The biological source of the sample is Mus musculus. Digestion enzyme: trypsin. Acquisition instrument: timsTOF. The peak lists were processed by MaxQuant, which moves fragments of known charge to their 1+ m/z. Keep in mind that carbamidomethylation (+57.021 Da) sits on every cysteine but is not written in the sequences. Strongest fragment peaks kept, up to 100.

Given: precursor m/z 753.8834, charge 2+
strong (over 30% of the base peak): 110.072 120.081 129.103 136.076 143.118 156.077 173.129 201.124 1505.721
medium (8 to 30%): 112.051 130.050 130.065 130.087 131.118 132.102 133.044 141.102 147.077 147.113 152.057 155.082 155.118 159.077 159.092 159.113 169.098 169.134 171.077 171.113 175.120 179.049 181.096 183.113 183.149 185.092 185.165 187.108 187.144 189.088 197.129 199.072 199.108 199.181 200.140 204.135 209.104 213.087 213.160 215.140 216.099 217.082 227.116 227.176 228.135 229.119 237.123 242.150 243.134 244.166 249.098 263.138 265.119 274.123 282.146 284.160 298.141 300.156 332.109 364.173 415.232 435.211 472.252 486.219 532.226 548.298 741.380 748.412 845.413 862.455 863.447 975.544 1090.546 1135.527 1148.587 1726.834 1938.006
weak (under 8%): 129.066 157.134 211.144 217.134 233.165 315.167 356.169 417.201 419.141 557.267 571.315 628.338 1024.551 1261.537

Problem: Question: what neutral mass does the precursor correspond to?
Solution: It is 1505.752 Da, since (m/z − 1.00728) × 2 gives that value.

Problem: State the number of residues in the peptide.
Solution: A total of 14 residues.

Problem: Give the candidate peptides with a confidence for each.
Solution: LSTDDLNSLIAHAH (almost certain, 99%)

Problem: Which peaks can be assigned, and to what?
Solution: 110.072 (H immonium); 156.077 (y1); 173.129 (a2); 183.113 (b2-H2O); 201.124 (b2); 209.104 (y2-H2O); 227.116 (y2); 284.160 (b3-H2O); 315.167 (int. LNS); 332.109 (int. TDD); 364.173 (y3); 417.201 (b4); 419.141 (int. STDD); 435.211 (y4); 532.226 (b5); 548.298 (y5); 748.412 (y7); 862.455 (y8); 975.544 (y9)

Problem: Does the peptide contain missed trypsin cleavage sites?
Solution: No site was missed.

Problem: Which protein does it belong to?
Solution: MICOS complex subunit Mic60 (Immt, Q8CAQ8), residues 395 to 408.

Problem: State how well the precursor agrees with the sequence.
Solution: Referenced to the computed m/z of 753.8810, the error is +3.2 ppm.